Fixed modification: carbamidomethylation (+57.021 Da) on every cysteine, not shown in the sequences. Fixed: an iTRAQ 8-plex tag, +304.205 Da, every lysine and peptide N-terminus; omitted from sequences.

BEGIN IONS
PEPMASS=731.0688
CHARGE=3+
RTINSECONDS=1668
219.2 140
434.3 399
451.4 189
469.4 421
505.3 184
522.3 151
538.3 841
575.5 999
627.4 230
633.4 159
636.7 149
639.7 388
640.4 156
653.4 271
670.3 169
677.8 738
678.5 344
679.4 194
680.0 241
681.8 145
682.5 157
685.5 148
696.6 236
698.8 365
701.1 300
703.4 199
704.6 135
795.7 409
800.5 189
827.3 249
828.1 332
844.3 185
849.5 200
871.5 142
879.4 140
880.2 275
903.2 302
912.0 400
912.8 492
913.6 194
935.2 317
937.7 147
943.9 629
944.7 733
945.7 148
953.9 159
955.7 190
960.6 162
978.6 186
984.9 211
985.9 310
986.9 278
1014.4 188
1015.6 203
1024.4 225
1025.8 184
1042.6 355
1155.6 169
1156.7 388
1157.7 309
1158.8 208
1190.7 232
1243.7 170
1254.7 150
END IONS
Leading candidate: EAKPDELM[+15.9949]DSK (95%)
Chemical formula: C73[13C]21H159N22[15N]3O31S
Error: -5.7 ppm
Backbone bonds with an ion: 9 of 10
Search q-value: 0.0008
Protein match: Vesicle-associated membrane protein-associated protein A (Vapa, Q9Z270)
Position in protein: 115-125
Order taken from the database: P4-D5
Fragment annotation: y1 +K (451.4), y2 +S (538.3), y3 +D (653.4), y4 +M[+15.9949] (800.5), y6 +EL (1042.6), y8 +PD (1254.7), y9 2+ +K (844.3), y10 2+ +A (879.4), b1 +E (434.3), b2 +A (505.3), b3 +K (937.7), b3 2+ (469.4), b5 2+ +PD (575.5), b6 2+ +E (639.7), b7 2+ +L (696.6)

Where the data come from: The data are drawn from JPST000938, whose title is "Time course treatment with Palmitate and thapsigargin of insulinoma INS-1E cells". Species sampled: Rattus rattus. Sample details: material: INS-1E insulinoma cells; strain: INS-1E. Protease used: trypsin. Acquisition details: instrument LTQ Orbitrap Velos, fragmentation CID. Fragment m/z values are accurate only to about 0.5.